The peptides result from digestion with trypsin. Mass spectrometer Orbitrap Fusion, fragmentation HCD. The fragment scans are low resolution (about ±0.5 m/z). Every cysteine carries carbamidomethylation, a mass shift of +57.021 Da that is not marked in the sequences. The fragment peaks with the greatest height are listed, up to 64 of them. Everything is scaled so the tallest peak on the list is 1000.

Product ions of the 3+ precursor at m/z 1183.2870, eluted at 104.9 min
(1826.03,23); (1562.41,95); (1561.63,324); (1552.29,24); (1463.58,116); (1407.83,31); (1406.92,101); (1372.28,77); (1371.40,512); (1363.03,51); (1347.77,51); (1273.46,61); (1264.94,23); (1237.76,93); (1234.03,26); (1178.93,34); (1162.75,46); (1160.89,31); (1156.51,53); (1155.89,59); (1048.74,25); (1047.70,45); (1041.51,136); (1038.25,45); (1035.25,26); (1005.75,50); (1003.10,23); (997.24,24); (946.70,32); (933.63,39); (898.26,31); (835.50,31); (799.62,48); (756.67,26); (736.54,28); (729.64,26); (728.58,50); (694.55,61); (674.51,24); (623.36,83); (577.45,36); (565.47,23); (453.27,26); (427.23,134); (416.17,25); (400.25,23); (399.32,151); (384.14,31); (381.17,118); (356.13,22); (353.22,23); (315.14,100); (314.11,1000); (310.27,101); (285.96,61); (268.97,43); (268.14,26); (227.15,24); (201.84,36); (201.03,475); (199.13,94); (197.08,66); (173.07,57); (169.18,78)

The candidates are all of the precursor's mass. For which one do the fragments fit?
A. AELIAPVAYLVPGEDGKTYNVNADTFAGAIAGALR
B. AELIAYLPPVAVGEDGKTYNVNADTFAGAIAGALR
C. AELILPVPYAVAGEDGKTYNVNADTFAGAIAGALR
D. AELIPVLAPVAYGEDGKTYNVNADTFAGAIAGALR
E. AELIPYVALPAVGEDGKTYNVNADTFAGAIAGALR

D
Matched b and y fragment ions: 19 for A, 17 for B, 19 for C, 23 for D and 17 for E.

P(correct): 99%
Labelled peaks:
314.11 b3
1371.40 y27^2+
201.03 b2
1561.63 y31^2+
399.32 a4 or y4-NH3
1041.51 y31^3+
427.23 b4
1463.58 y29^2+
1406.92 y28^2+
1237.76 y24^2+ or b12
623.36 b6
173.07 a2
1156.51 y23^2+
1347.77 y14
1005.75 y20^2+
1162.75 y12
1047.70 y11
736.54 b7
416.17 y4
1048.74 y11 M+1
674.51 y14^2+
1552.29 y31-H2O^2+